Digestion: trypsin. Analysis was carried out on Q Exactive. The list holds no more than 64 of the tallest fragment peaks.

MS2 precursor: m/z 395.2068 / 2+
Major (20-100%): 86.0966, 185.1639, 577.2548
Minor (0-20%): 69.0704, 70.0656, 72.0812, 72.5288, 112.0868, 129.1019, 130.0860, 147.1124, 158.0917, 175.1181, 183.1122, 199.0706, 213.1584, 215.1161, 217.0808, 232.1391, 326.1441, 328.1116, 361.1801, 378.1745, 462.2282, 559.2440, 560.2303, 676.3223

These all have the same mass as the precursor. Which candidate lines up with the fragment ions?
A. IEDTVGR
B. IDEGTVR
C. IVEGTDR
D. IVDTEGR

Chosen: D (IVDTEGR). A count of matched b and y ions gives 3 for A, 2 for B, 4 for C and 7 for D.

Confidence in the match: 99%
Assignments:
ion	m/z
immonium V	72.0812
immonium L/I	86.0966
immonium R-NH3	112.0868
y1-NH3	158.0917
y1	175.1181
a2	185.1639
int. DT-H2O	199.0706
b2	213.1584
int. DT	217.0808
y2	232.1391
y3	361.1801
y4	462.2282
y5-H2O	559.2440
y5-NH3	560.2303
y5	577.2548
y6	676.3223